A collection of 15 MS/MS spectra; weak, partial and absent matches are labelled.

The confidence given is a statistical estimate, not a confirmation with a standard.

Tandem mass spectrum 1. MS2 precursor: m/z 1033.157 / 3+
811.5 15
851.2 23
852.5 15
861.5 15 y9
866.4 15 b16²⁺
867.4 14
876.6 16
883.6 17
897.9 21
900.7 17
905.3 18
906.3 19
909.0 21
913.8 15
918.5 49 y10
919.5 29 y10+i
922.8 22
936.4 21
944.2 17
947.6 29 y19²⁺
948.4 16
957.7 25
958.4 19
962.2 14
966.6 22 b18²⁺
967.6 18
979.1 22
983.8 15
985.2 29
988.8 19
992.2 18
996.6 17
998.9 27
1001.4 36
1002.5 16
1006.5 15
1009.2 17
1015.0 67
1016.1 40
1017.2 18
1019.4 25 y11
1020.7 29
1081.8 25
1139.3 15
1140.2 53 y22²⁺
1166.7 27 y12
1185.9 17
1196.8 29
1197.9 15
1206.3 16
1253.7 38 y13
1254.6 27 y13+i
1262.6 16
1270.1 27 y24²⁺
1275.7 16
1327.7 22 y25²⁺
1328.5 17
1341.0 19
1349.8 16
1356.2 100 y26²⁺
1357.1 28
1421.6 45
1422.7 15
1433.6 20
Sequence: GSEIGDFLTM[+15.9949]HPGVNC[+57.0215]ISFTGGDTGIAISK
Estimated probability: 90%
Cleavages seen: 11 of 29

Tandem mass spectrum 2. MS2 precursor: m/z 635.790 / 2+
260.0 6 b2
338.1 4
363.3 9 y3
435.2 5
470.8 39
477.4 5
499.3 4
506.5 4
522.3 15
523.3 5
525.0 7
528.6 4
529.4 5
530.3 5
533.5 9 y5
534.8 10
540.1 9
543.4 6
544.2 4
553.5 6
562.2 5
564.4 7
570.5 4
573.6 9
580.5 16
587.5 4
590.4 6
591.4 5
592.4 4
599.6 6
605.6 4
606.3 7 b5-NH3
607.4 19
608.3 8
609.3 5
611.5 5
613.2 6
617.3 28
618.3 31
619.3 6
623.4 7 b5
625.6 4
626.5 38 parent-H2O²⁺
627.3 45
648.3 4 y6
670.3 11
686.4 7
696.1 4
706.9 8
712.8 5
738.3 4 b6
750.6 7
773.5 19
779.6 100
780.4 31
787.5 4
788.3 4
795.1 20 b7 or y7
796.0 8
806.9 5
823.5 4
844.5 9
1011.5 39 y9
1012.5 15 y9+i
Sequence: MQSEFDGLSTR
Estimated probability: 99%
Cleavages seen: 4 of 10

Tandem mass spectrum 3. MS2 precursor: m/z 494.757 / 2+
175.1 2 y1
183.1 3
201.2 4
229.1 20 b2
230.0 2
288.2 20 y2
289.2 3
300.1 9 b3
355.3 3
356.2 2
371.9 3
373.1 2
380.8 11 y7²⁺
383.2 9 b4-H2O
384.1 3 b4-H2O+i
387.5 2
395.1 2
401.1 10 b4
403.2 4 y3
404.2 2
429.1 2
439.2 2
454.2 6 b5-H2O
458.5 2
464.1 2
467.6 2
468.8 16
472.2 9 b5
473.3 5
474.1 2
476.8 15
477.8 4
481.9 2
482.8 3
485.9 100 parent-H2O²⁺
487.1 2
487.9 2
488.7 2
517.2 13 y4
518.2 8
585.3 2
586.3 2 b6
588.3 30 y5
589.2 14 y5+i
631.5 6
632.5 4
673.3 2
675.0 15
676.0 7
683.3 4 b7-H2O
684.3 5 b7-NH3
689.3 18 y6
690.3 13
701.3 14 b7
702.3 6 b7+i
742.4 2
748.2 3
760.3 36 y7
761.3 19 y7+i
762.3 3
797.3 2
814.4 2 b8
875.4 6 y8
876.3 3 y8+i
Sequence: LDATANDIR
Estimated probability: 99%
Cleavages seen: 8 of 8

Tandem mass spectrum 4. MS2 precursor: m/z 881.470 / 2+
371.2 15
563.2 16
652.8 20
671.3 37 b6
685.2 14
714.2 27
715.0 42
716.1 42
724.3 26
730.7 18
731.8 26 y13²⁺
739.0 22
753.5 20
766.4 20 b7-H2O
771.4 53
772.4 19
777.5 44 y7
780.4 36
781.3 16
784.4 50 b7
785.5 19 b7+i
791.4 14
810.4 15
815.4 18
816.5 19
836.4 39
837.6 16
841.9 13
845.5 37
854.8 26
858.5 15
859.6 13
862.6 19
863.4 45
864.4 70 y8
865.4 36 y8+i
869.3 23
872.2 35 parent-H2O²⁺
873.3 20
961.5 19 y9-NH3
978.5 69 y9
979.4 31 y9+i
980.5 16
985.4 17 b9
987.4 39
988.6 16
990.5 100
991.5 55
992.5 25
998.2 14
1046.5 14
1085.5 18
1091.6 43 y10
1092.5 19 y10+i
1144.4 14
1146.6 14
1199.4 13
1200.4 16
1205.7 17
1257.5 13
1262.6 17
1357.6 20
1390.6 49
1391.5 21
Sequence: AEVEELLNSPLSYAVK
Estimated probability: 90%
Cleavages seen: 5 of 15

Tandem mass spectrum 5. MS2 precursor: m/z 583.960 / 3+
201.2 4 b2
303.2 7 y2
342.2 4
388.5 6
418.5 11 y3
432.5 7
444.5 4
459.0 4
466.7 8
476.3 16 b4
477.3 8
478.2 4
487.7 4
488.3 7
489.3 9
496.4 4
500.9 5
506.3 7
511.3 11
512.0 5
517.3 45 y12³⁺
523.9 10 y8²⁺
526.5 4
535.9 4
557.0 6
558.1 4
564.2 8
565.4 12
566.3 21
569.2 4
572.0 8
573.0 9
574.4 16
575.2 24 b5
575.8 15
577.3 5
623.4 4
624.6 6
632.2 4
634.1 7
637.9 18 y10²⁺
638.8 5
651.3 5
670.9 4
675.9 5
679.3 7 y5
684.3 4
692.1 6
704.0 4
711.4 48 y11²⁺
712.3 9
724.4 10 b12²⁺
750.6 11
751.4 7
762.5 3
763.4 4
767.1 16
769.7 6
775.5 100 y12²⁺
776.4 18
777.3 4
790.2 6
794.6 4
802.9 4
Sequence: SIQFVENRPFNDQR
Estimated probability: 99%
Cleavages seen: 8 of 13

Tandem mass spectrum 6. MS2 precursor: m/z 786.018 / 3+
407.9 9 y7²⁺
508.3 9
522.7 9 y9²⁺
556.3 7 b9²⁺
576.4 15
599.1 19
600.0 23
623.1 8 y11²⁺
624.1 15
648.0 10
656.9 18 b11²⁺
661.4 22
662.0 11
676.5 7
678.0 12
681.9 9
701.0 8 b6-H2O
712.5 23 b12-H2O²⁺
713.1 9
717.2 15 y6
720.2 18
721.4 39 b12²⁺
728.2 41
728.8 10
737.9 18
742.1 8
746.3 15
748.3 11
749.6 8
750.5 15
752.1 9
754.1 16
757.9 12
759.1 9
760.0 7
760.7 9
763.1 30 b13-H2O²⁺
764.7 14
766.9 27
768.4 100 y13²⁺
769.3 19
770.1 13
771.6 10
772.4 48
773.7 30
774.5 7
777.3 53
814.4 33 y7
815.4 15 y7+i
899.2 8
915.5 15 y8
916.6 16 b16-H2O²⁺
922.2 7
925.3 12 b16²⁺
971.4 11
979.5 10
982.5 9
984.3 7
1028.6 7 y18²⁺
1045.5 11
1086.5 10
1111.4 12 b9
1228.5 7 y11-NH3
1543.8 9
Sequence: YHESDSTYQNSETPPLSSWK
Estimated probability: 90%
Cleavages seen: 8 of 19

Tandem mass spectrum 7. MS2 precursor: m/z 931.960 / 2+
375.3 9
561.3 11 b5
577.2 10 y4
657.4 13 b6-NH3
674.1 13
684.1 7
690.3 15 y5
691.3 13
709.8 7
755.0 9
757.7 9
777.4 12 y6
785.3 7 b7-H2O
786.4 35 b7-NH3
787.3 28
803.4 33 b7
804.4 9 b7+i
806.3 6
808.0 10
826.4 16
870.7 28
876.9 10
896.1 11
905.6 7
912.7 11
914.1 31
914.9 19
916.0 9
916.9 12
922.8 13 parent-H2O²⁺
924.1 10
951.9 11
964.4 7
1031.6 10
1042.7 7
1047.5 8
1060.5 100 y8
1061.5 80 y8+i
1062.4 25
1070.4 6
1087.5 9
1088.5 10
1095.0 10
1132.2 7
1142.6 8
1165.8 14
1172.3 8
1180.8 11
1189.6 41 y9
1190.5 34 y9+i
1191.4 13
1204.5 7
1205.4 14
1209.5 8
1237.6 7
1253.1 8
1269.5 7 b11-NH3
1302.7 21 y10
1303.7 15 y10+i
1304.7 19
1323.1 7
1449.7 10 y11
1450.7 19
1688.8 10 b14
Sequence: LDNAFLEPWSLEC[+57.0215]IR
Estimated probability: 50%
Could also be: LDNAFLEPWSIEC[+57.0215]IR (prob. 50%)
I/L variants: identical fragment masses.

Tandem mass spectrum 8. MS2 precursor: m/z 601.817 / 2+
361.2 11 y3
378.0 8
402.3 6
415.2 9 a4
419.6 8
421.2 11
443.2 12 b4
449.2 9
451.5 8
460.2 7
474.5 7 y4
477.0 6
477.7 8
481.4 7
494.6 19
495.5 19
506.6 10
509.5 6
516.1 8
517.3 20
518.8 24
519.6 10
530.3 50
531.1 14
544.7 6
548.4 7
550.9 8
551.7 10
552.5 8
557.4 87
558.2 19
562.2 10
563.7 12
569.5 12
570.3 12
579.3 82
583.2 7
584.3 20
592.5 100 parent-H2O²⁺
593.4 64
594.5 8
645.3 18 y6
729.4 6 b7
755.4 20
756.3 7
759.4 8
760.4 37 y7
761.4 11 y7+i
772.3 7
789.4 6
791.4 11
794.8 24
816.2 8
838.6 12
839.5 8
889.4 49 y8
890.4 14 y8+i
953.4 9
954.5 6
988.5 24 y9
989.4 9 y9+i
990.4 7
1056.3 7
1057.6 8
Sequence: VDVEDGNITIK
Estimated probability: 99%
Cleavages seen: 6 of 10

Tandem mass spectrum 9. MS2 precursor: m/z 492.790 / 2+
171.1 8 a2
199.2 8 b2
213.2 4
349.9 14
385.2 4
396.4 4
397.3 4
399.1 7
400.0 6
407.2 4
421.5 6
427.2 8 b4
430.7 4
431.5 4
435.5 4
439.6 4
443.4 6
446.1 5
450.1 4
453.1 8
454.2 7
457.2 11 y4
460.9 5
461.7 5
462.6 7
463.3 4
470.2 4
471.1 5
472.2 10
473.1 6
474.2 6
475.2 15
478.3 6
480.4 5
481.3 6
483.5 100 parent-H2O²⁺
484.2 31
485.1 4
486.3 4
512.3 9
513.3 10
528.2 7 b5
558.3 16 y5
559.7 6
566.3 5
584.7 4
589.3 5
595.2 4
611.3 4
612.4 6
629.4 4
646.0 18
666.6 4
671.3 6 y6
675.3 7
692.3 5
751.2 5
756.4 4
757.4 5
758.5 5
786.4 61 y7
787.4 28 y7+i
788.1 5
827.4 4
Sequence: VVDLTPNVK
Estimated probability: 99%
Cleavages seen: 4 of 8

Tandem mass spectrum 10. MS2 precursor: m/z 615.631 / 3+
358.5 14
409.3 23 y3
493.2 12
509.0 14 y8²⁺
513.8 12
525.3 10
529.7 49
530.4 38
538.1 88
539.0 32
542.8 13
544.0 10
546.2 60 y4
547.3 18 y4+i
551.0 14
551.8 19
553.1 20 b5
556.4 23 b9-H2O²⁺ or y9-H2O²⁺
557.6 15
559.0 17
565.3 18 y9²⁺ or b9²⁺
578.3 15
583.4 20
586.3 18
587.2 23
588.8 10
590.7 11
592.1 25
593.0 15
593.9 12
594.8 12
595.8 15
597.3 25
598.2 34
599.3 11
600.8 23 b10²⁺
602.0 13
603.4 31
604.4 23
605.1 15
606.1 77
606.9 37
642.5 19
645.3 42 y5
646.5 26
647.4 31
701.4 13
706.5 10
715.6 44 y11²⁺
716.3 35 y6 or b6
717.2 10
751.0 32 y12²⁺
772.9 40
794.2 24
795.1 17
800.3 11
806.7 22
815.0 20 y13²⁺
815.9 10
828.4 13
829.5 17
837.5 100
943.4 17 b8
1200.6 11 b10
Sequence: SEQAHYLNWAVHSFR
Estimated probability: 99%
Cleavages seen: 9 of 14

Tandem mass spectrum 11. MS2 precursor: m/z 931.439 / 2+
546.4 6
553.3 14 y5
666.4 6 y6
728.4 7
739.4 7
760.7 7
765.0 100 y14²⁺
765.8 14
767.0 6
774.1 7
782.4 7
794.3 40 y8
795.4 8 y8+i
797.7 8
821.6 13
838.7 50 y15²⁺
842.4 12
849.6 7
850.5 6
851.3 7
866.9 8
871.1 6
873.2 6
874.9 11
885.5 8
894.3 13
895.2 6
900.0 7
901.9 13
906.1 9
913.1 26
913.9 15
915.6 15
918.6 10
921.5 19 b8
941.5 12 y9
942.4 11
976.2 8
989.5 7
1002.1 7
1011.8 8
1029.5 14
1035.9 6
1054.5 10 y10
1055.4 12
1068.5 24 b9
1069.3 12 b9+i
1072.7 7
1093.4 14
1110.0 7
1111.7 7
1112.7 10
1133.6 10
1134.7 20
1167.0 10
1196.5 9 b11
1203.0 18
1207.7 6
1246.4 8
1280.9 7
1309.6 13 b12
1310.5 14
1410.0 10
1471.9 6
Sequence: ADFPDDFLFGAITSSMK
Estimated probability: 99%
Cleavages seen: 7 of 16

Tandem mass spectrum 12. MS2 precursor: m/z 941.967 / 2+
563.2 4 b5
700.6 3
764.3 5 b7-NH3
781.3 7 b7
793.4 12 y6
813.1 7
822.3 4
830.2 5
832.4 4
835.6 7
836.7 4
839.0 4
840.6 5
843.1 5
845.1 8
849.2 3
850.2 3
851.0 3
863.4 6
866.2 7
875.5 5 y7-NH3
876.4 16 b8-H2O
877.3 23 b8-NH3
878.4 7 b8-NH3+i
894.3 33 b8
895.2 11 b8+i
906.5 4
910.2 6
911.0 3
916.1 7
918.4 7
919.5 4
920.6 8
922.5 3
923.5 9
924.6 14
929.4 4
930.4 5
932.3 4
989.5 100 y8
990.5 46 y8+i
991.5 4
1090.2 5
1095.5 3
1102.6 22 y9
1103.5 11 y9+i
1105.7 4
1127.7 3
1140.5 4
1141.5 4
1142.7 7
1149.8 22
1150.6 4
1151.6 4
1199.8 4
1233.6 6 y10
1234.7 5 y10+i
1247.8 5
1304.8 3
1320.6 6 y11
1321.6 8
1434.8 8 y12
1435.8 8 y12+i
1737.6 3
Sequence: SDM[+15.9949]VNSMIPVYQELLK
Estimated probability: 99%
Cleavages seen: 6 of 15

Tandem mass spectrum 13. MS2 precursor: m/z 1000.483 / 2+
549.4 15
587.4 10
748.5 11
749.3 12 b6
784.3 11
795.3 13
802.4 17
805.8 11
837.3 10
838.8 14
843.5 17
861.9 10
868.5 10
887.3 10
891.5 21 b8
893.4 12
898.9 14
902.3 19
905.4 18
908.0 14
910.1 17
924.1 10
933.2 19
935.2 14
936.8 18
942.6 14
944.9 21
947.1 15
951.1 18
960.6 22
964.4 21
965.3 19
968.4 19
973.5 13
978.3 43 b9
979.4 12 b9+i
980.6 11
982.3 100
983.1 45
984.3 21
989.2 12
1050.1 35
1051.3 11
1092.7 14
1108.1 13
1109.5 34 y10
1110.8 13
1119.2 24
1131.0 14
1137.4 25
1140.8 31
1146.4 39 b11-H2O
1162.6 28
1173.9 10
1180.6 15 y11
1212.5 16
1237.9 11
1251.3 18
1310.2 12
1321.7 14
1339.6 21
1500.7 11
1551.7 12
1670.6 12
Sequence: [+42.0106]-M[+15.9949]EETLSAASSVTQEFLAK
Estimated probability: 90%
Cleavages seen: 4 of 17

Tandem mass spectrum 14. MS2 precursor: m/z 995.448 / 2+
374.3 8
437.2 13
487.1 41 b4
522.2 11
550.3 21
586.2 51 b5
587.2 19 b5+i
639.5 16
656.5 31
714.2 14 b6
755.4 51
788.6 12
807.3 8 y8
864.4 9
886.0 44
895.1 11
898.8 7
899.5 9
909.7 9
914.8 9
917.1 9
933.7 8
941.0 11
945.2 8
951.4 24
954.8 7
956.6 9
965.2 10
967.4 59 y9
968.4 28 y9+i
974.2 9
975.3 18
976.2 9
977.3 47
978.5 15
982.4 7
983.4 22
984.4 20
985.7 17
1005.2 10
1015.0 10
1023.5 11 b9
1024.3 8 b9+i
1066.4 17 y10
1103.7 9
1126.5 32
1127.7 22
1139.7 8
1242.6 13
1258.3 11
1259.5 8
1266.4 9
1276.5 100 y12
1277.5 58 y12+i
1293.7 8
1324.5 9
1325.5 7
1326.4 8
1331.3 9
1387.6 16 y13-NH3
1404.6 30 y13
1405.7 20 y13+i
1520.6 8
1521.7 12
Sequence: [+42.0106]-ADEEVQPLVC[+57.0215]DNGSGMVK
Estimated probability: 90%
Cleavages seen: 6 of 17

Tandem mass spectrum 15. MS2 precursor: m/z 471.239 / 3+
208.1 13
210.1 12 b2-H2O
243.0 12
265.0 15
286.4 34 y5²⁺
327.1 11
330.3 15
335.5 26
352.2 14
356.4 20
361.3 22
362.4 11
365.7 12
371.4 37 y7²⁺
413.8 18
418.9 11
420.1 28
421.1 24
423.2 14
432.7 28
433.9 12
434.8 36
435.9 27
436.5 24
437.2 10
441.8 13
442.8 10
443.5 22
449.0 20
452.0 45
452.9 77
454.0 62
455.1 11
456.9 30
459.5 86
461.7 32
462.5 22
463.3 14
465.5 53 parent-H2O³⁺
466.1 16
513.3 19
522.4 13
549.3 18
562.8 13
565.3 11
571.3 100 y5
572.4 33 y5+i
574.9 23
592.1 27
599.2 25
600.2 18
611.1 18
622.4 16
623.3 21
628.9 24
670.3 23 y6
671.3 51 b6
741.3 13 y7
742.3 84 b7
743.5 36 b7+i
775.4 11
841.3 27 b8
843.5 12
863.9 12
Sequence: RAQDEAAVTSHAR
Estimated probability: 90%
Cleavages seen: 3 of 12

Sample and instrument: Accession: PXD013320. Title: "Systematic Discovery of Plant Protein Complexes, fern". Sample origin: Ceratopteris richardii. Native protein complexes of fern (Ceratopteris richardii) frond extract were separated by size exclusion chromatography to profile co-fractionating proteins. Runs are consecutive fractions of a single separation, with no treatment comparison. The proteins had been digested by trypsin. Acquisition was done on Orbitrap Fusion. Low-resolution MS/MS; allow 0.5 m/z on fragment masses.